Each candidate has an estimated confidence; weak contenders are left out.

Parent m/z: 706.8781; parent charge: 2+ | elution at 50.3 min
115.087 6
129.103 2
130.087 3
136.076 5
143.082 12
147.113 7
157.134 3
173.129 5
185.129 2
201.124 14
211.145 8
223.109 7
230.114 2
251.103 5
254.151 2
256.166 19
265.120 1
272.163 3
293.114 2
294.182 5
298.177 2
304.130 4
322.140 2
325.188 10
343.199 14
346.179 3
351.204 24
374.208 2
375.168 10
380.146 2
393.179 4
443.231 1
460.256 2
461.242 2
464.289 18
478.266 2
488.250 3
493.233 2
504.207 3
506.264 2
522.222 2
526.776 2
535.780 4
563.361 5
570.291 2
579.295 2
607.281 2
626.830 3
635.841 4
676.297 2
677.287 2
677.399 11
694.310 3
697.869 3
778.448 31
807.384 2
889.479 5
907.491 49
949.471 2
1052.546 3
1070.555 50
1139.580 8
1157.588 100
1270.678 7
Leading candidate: AAISYETNVLGFK
Probability: 0.99
Modified residues: none
Monoisotopic mass: 1411.7347 Da
Precursor error: +4.9 ppm
Protein match: Tubby-related protein 3 (TULP3, O75386)
Location: 304-316
Protein's organism: Homo sapiens
Fragment annotation: 1157.588 y10, 1070.555 y9, 907.491 y8, 778.448 y7, 351.204 y3, 256.166 b3, 464.289 y4, 343.199 b4, 201.124 IS internal, 143.082 b2, 677.399 y6, 325.188 b4-H2O, 1139.580 y10-H2O, 1270.678 y11, 147.113 y1, 223.109 SY-CO internal, 115.087 a2, 136.076 imm. Y, 563.361 y5, 173.129 IS-CO internal, 889.479 y8-H2O, 251.103 SY internal, 294.182 y2, 535.780 y9^2, 635.841 y11^2, 272.163 AIS internal, 157.134 AI-CO internal, 626.830 y11-H2O^2, 697.869 prec-H2O^2, 488.250 b5-H2O, 1052.546 y9-H2O, 130.087 y1-NH3, 949.471 b9, 293.114 YE internal, 380.146 SYE internal, 526.776 y9-H2O^2, 129.103 y1-H2O, 185.129 AI internal, 579.295 y10^2, 570.291 y10-H2O^2, 254.151 AIS-H2O internal, 478.266 a5, 493.233 ISYE internal, 506.264 b5, 265.120 YE-CO internal

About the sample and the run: Sampled organism(s): Homo sapiens. The experiment used HCD for fragmentation.